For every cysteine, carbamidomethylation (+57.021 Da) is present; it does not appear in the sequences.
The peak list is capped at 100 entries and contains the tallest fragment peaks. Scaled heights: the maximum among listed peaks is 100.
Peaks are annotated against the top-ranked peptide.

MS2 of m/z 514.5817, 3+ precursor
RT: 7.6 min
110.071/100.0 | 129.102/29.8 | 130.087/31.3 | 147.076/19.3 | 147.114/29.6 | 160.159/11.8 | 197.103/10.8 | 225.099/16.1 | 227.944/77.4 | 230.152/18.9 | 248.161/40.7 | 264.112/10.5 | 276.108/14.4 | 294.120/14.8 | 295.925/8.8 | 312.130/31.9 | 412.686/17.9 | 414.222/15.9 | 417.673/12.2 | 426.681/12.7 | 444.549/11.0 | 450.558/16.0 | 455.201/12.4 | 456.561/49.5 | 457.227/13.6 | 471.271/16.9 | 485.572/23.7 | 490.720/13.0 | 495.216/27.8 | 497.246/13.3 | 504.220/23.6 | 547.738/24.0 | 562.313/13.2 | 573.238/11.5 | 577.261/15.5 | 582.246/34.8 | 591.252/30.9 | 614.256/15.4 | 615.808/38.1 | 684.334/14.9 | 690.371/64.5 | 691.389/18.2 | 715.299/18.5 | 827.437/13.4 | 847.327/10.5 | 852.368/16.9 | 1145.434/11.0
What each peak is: 110.071 = immonium H; 690.371 = y8; 456.561 = y14+++; 248.161 = y2; 615.808 = y13++; 582.246 = b13-H2O++; 312.130 = b3; 130.087 = y1-NH3; 591.252 = b13++; 129.102 = y1-H2O; 147.114 = y1; 547.738 = b12++; 485.572 = y15+++; 147.076 = a2; 230.152 = y2-H2O; 715.299 = b7; 852.368 = b8; 225.099 = internal-SH; 414.222 = y9++; 614.256 = b6; 684.334 = y14++; 294.120 = b3-H2O; 827.437 = y9; 562.313 = y6; 490.720 = b10++; 426.681 = b8++; 455.201 = b9++; 417.673 = b8-H2O++; 197.103 = internal-SH-CO
Candidate peptides: {"SSHSSQTHGAGGSITK": 0.99}
PTMs: none
Formula: C61H100N22O25
Monoisotopic mass: 1540.7230 Da
Precursor error: +0.2 ppm
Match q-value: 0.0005
Precursor neutral mass: 1540.723 Da
Cleavage: one end was not made by the enzyme
Order taken from the database: S4-Q6

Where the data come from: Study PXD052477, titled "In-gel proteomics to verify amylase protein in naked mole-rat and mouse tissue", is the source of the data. The study's record names Mus musculus and Heterocephalus glaber. Conditions of this sample: extract: in-gel tryptic digest. Digestion protease: trypsin. The spectra come from Orbitrap Exploris 480, and fragmentation was by HCD.